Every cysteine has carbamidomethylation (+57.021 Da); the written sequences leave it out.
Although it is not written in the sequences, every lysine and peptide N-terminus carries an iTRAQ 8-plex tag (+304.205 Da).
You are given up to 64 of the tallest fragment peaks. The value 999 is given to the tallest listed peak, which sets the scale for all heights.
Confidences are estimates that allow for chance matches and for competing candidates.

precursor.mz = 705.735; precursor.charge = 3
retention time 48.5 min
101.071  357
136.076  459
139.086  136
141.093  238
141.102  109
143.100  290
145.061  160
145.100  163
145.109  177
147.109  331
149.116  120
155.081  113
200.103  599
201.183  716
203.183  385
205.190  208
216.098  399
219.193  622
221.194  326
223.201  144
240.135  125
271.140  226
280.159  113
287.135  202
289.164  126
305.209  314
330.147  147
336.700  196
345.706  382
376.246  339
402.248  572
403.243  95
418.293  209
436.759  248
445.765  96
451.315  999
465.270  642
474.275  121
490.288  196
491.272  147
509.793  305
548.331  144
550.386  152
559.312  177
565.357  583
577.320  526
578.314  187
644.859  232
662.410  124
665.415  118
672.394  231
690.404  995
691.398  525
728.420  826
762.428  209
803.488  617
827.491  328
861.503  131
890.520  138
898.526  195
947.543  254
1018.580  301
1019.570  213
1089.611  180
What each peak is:
451.32	y1 +K
565.36	y2 +N
728.42	y3 +Y
827.49	y4 +V
898.53	y5 +A
376.25	b1 +A
490.29	b2 +N
577.32	b3 +S
690.40	b4 +L
803.49	b5 +I
890.52	b6 +S
947.54	b7 +G
1018.58	b8 +A
1089.61	b9 +A
548.33	y2-17
559.31	b3-18
672.39	b4-18
662.41	a4
200.10	internal GAA
216.10	internal SGA
271.14	internal AAQ
287.14	internal SGAA
101.07	immonium Q
136.08	immonium Y
305.21	cleaved tag
Match: ANSLISGAAQAVYNK (prob. 99%)
Elemental formula: C79[13C]14H155N25[15N]2O28 | Monoisotopic mass: 2114.1945 Da | Matched intensity: 50% | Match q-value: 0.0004 | Protein: Phycocyanin alpha subunit (cpcA1, B0JHB6) | Taxon: Microcystis aeruginosa | Observed mass: 2114.183 Da

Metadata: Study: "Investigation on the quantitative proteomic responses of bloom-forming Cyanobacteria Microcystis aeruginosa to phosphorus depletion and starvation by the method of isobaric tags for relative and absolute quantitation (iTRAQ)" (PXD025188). Organism: Microcystis aeruginosa. Sample details: strain: FACHB-905; material: cells; medium: BG-11 with varied phosphorus; time: 7 days; mixed conditions: phosphorus 5.4 mg/L (2 replicates), 0.054 mg/L (3 replicates), 0 mg/L (3 replicates); fraction: SCX fraction 5. The protein sample was treated with trypsin for digestion. Data were collected with HCD fragmentation on Q Exactive HF.